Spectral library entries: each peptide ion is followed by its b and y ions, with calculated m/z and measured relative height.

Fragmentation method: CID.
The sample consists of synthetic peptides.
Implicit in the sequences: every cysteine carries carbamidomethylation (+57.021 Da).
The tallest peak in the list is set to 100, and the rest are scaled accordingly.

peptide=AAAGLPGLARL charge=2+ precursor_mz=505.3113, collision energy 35
BEGIN PEAKS
878.521 : 1 [b10]
867.541 : 2 [y9]
796.504 : 4 [y8]
739.482 : 2 [y7]
722.420 : 1 [b9]
651.382 : 3 [b8]
626.398 : 100 [y6]
529.346 : 2 [y5]
481.277 : 2 [b6]
439.764 : 14 [b10++]
434.274 : 9 [y9++]
384.224 : 51 [b5]
359.240 : 3 [y3]
313.703 : 8 [y6++]
288.203 : 2 [y2]
271.140 : 3 [b4]
END PEAKS

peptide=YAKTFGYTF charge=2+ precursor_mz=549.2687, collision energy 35
BEGIN PEAKS
934.467 : 11 [y8]
932.451 : 76 [b8]
863.430 : 100 [y7]
831.404 : 89 [b7]
735.335 : 16 [y6]
668.340 : 8 [b6]
634.287 : 8 [y5]
611.319 : 21 [b5]
487.219 : 5 [y4]
467.737 : 16 [y8++]
466.729 : 92 [b8++]
464.250 : 11 [b4]
430.197 : 8 [y3]
416.205 : 5 [b7++]
363.203 : 11 [b3]
267.134 : 53 [y2]
235.108 : 37 [b2]
166.086 : 24 [y1]
END PEAKS

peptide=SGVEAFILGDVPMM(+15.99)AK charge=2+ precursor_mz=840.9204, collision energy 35
BEGIN PEAKS
1534.728 : 3 [b15]
1463.691 : 4 [b14]
1316.656 : 3 [b13]
1308.669 : 3 [y12]
1237.632 : 8 [y11]
1185.615 : 1 [b12]
1090.563 : 17 [y10]
1088.562 : 81 [b11]
989.494 : 15 [b10]
977.479 : 37 [y9]
874.467 : 8 [b9]
864.395 : 79 [y8]
817.445 : 48 [b8]
807.374 : 18 [y7]
797.404 : 2 [y15++]
768.894 : 1 [y14++]
719.359 : 3 [y13++]
704.361 : 19 [b7]
692.347 : 13 [y6]
593.279 : 100 [y5]
591.277 : 8 [b6]
545.785 : 1 [y10++]
444.209 : 3 [b5]
365.185 : 2 [y3]
END PEAKS

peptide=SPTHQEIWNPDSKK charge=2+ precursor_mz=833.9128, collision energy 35
BEGIN PEAKS
1520.713 : 11 [b13]
1392.618 : 9 [b12]
1381.686 : 13 [y11]
1305.586 : 43 [b11]
1244.627 : 20 [y10]
1190.559 : 7 [b10]
1116.568 : 54 [y9]
1093.506 : 100 [b9]
987.526 : 39 [y8]
979.463 : 59 [b8]
874.442 : 54 [y7]
793.384 : 61 [b7]
790.397 : 78 [y13++]
760.860 : 24 [b13++]
741.870 : 52 [y12++]
691.347 : 76 [y11++]
688.362 : 65 [y6]
680.300 : 30 [b6]
653.297 : 4 [b11++]
622.817 : 9 [y10++]
595.783 : 4 [b10++]
574.320 : 70 [y5]
558.788 : 11 [y9++]
551.257 : 26 [b5]
547.257 : 7 [b9++]
494.267 : 7 [y8++]
490.235 : 4 [b8++]
477.267 : 13 [y4]
423.199 : 13 [b4]
397.196 : 4 [b7++]
362.240 : 20 [y3]
END PEAKS

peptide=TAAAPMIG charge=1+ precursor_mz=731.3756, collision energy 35
BEGIN PEAKS
656.344 : 100 [b7]
559.291 : 7 [y6]
543.260 : 14 [b6]
488.254 : 11 [y5]
417.217 : 85 [y4]
320.164 : 1 [y3]
315.166 : 1 [b4]
END PEAKS

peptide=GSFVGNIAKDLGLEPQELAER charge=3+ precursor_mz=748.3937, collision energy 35
BEGIN PEAKS
1401.737 : 11 [b14]
1272.695 : 4 [b13]
1159.611 : 6 [b12]
1141.585 : 3 [y10]
1102.589 : 6 [b11]
1084.563 : 4 [y9]
1035.031 : 4 [b20++]
989.505 : 2 [b10]
976.526 : 1 [y18++]
971.479 : 25 [y8]
970.510 : 6 [b19++]
934.991 : 11 [b18++]
926.992 : 7 [y17++]
898.481 : 2 [y16++]
878.449 : 5 [b17++]
842.437 : 95 [y7]
841.460 : 2 [y15++]
813.928 : 1 [b16++]
784.918 : 6 [y14++]
701.372 : 100 [b14++]
675.346 : 2 [b7]
636.851 : 25 [b13++]
627.838 : 11 [y11++]
617.325 : 8 [y5]
580.309 : 10 [b12++]
571.296 : 5 [y10++]
562.262 : 2 [b6]
551.798 : 2 [b11++]
542.785 : 5 [y9++]
488.283 : 5 [y4]
486.243 : 4 [y8++]
421.722 : 39 [y7++]
375.199 : 6 [y3]
304.162 : 2 [y2]
END PEAKS

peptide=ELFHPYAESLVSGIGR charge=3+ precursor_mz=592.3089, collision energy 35
BEGIN PEAKS
1187.573 : 9 [b10]
1074.489 : 5 [b9]
988.542 : 2 [y10]
987.457 : 2 [b8]
858.414 : 3 [b7]
823.438 : 1 [y15++]
800.904 : 2 [b15++]
788.462 : 3 [y8]
772.393 : 16 [b14++]
766.896 : 2 [y14++]
715.851 : 8 [b13++]
701.430 : 3 [y7]
687.340 : 78 [b12++]
643.824 : 87 [b11++]
624.833 : 1 [y12++]
588.346 : 17 [y6]
576.306 : 16 [y11++]
537.748 : 4 [b9++]
527.261 : 2 [b4]
494.775 : 4 [y10++]
489.278 : 100 [y5]
402.246 : 66 [y4]
394.735 : 2 [y8++]
351.219 : 1 [y7++]
345.224 : 12 [y3]
312.661 : 1 [b5++]
294.677 : 6 [y6++]
232.140 : 6 [y2]
175.119 : 1 [y1]
END PEAKS

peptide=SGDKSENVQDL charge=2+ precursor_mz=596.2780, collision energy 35
BEGIN PEAKS
1060.454 : 6 [b10]
945.427 : 48 [b9]
932.468 : 5 [y8]
817.369 : 54 [b8]
804.373 : 5 [y7]
718.300 : 17 [b7]
717.341 : 8 [y6]
604.257 : 7 [b6]
588.299 : 31 [y5]
552.762 : 3 [y10++]
530.731 : 100 [b10++]
524.251 : 3 [y9++]
475.215 : 10 [b5]
474.256 : 18 [y4]
473.217 : 14 [b9++]
466.738 : 2 [y8++]
409.188 : 3 [b8++]
388.183 : 4 [b4]
375.187 : 18 [y3]
359.654 : 1 [b7++]
302.632 : 2 [b6++]
260.088 : 2 [b3]
247.129 : 18 [y2]
END PEAKS

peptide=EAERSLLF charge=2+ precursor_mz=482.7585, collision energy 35
BEGIN PEAKS
799.431 : 87 [b7]
764.430 : 13 [y6]
686.347 : 30 [b6]
635.388 : 6 [y5]
573.263 : 2 [b5]
400.219 : 51 [b7++]
392.254 : 2 [y3]
382.719 : 9 [y6++]
343.677 : 4 [b6++]
279.170 : 66 [y2]
201.087 : 6 [b2]
166.086 : 100 [y1]
END PEAKS

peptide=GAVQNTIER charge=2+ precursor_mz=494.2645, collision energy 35
BEGIN PEAKS
859.463 : 6 [y7]
813.410 : 11 [b8]
760.395 : 66 [y6]
684.367 : 7 [b7]
632.336 : 66 [y5]
571.283 : 6 [b6]
518.293 : 20 [y4]
470.236 : 9 [b5]
465.754 : 4 [y8++]
430.235 : 100 [y7++]
417.246 : 17 [y3]
380.701 : 27 [y6++]
356.193 : 17 [b4]
304.162 : 26 [y2]
228.134 : 36 [b3]
175.119 : 10 [y1]
END PEAKS

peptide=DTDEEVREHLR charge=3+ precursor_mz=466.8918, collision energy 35
BEGIN PEAKS
642.321 : 3 [y10++]
591.797 : 100 [y9++]
534.283 : 13 [y8++]
469.762 : 2 [y7++]
461.151 : 19 [b4]
425.262 : 1 [y3]
423.185 : 2 [b7++]
405.241 : 9 [y6++]
355.706 : 2 [y5++]
217.082 : 5 [b2]
175.119 : 1 [y1]
144.605 : 2 [y2++]
END PEAKS

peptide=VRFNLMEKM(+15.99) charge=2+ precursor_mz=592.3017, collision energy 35
BEGIN PEAKS
1018.550 : 53 [b8]
928.427 : 5 [y7]
890.455 : 100 [b7]
761.413 : 58 [b6]
667.315 : 5 [y5]
630.372 : 21 [b5]
554.231 : 9 [y4]
542.768 : 12 [y8++]
517.288 : 12 [b4]
509.779 : 9 [b8++]
423.191 : 12 [y3]
294.148 : 16 [y2]
277.619 : 5 [y4++]
256.177 : 5 [b2]
END PEAKS

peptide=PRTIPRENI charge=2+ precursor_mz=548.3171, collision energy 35
BEGIN PEAKS
842.473 : 100 [y7]
741.425 : 31 [y6]
721.447 : 2 [b6]
628.341 : 59 [y5]
565.346 : 7 [b5]
531.289 : 40 [y4]
499.791 : 19 [y8++]
482.770 : 71 [b8++]
468.293 : 60 [b4]
425.748 : 67 [b7++]
361.227 : 40 [b6++]
355.209 : 9 [b3]
283.176 : 3 [b5++]
254.161 : 48 [b2]
246.145 : 3 [y2]
END PEAKS

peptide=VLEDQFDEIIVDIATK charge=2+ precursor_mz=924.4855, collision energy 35
BEGIN PEAKS
1701.858 : 2 [b15]
1635.811 : 15 [y14]
1600.810 : 10 [b14]
1529.773 : 25 [b13]
1506.769 : 32 [y13]
1416.689 : 18 [b12]
1391.742 : 20 [y12]
1301.662 : 40 [b11]
1263.683 : 70 [y11]
1202.594 : 44 [b10]
1116.615 : 80 [y10]
1089.510 : 55 [b9]
1001.588 : 30 [y9]
976.426 : 22 [b8]
874.951 : 9 [y15++]
872.545 : 42 [y8]
847.383 : 18 [b7]
818.409 : 31 [y14++]
759.461 : 100 [y7]
732.356 : 25 [b6]
696.374 : 4 [y12++]
646.377 : 77 [y6]
585.288 : 14 [b5]
547.309 : 84 [y5]
457.229 : 9 [b4]
436.776 : 1 [y8++]
432.282 : 18 [y4]
342.202 : 5 [b3]
319.198 : 24 [y3]
END PEAKS